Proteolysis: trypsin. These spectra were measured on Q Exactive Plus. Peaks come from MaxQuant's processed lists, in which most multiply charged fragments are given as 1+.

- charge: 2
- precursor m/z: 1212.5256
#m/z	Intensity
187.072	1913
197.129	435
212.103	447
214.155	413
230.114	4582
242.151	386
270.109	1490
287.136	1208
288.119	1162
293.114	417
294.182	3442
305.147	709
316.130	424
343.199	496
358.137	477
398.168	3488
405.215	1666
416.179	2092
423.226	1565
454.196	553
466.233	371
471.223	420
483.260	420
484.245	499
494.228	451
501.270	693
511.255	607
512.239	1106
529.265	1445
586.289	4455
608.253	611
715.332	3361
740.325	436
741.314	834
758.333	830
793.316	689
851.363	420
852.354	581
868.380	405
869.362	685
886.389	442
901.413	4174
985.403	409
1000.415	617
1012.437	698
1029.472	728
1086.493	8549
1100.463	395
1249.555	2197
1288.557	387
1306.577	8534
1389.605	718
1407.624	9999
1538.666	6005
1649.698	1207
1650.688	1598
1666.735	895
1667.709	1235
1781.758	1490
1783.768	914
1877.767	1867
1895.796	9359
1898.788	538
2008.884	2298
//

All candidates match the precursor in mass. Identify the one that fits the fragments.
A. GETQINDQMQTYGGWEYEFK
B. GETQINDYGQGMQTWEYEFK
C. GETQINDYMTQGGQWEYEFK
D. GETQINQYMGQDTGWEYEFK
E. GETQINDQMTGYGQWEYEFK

Pick E, GETQINDQMTGYGQWEYEFK. Number of matched b and y ions: 17 for A, 14 for B, 16 for C, 12 for D and 21 for E.

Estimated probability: 99%
Labelled peaks:
m/z 294.182: y2
m/z 423.226: y3
m/z 586.289: y4
m/z 715.332: y5
m/z 901.413: y6
m/z 1029.472: y7
m/z 1086.493: y8
m/z 1249.555: y9
m/z 1306.577: y10
m/z 1407.624: y11
m/z 1538.666: y12
m/z 1666.735: y13
m/z 1781.758: y14
m/z 1895.796: y15
m/z 2008.884: y16
m/z 187.072: b2
m/z 288.119: b3
m/z 416.179: b4
m/z 529.265: b5
m/z 758.333: b7
m/z 886.389: b8
m/z 405.215: y3-H2O
m/z 1012.437: y7-NH3
m/z 1288.557: y10-H2O
m/z 1389.605: y11-H2O
m/z 1649.698: y13-NH3
m/z 270.109: b3-H2O
m/z 398.168: b4-H2O
m/z 511.255: b5-H2O
m/z 512.239: b5-NH3
m/z 740.325: b7-H2O
m/z 741.314: b7-NH3
m/z 868.380: b8-H2O
m/z 869.362: b8-NH3
m/z 1000.415: b9-NH3
m/z 1100.463: b10-H2O
m/z 501.270: a5
m/z 212.103: int(TQ-H2O)
m/z 214.155: int(QI-CO)
m/z 230.114: int(TQ)
m/z 242.151: int(QI)
m/z 293.114: int(EY)
m/z 316.130: int(WE)
m/z 343.199: int(TQI)
m/z 358.137: int(NDQ)
m/z 471.223: int(QIND)
m/z 1650.688: y13-NH3 isotope